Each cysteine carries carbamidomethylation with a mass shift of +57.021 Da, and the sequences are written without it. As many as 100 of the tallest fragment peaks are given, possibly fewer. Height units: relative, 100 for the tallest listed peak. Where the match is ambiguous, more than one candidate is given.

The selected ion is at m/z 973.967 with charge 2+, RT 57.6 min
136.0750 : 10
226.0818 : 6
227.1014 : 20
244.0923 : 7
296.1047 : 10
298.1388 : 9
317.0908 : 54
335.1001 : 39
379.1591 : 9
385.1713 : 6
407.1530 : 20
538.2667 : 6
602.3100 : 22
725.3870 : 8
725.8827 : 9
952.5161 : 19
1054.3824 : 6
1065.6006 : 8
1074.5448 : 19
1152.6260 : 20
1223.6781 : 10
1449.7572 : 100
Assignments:
m/z 952.5161: y8
m/z 1065.6006: y9 +L
m/z 1152.6260: y10 +S
m/z 1223.6781: y11 +A
m/z 1449.7572: y13 +PE
m/z 725.3870: y13++
m/z 335.1001: b3 +SSC
m/z 317.0908: b3-H2O
m/z 227.1014: int PE
m/z 298.1388: int PEA
m/z 385.1713: int PEAS
m/z 136.0750: immonium Y
m/z 725.8827: y13++ 13C
Call: SSCYPEASLFVLSEMVK, very likely
Modifications: only the fixed ones | Chemical formula: C86H135N19O28S2 | Explained intensity: 75% | Backbone bonds with an ion: 6 of 16 | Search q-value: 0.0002 | From protein: TROVE domain-containing protein (NEZAVI_LOCUS11383, A0A9P0HHF6) | Protein positions: 65-81 | Taxon: Nezara viridula | Measured neutral mass: 1945.919 Da | Order not shown by the fragments: S1-C3, P5-E6, F10-K17

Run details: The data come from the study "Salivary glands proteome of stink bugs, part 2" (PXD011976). In terms of species, the sample is from Nezara viridula. The sample: material: salivary glands; sex and stage: mature female; extract: soluble protein extract, trypsin digest. The digest was prepared with trypsin. Which instrument? Q Exactive Plus.